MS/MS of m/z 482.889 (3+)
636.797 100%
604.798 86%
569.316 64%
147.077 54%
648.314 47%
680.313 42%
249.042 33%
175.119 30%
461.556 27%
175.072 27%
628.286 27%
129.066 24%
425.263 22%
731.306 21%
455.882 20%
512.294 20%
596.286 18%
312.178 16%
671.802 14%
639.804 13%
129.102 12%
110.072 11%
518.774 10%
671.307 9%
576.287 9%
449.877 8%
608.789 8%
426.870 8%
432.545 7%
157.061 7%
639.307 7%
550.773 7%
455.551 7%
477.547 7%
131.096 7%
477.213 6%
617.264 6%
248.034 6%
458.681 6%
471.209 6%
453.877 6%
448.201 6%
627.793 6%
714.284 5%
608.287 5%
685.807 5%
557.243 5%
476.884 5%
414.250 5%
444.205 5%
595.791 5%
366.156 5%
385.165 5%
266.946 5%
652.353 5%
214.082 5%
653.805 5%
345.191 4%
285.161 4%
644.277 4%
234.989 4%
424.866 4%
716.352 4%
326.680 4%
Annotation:
* 110.072 = Imm-H
* 147.077 = a2
* 157.061 = b2-H2O
* 175.072 = b2
* 175.119 = y1
* 214.082 = b3-H2O
* 285.161 = y5^2
* 312.178 = y2
* 366.156 = b7^2
* 424.866 = y11^3
* 425.263 = y3
* 453.877 = y12^3
* 461.556 = precursor-CH4SO^3
* 476.884 = precursor-H2O^3
* 477.213 = precursor-NH3^3
* 477.547 = precursor-NH3^3+i
* 512.294 = y4
* 518.774 = y9-CH4SO^2
* 550.773 = y9^2
* 569.316 = y5
* 576.287 = y10-CH4SO^2
* 608.287 = y10^2
* 608.789 = y10^2+i
* 617.264 = b6
* 627.793 = y11-H2O^2
* 628.286 = y11-NH3^2
* 648.314 = y12-CH4SO^2
* 652.353 = y6-CH4SO
* 671.307 = y12-H2O^2
* 671.802 = y12-NH3^2
* 680.313 = y12^2
* 714.284 = b7-NH3
* 716.352 = y6
* 731.306 = b7
First choice: SSGDRNNM(+15.99)GSLHR 99%
Modifications: oxidation on M8
Formula: C54H91N23O22S
Explained intensity: 56%
Measured neutral mass: 1445.645 Da
Order not fixed by the main ion series: R5-N6

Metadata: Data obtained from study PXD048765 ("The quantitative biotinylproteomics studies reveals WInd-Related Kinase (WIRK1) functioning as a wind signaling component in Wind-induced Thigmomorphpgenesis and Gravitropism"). organism=Arabidopsis thaliana. Note that the instrument was Orbitrap Fusion Lumos.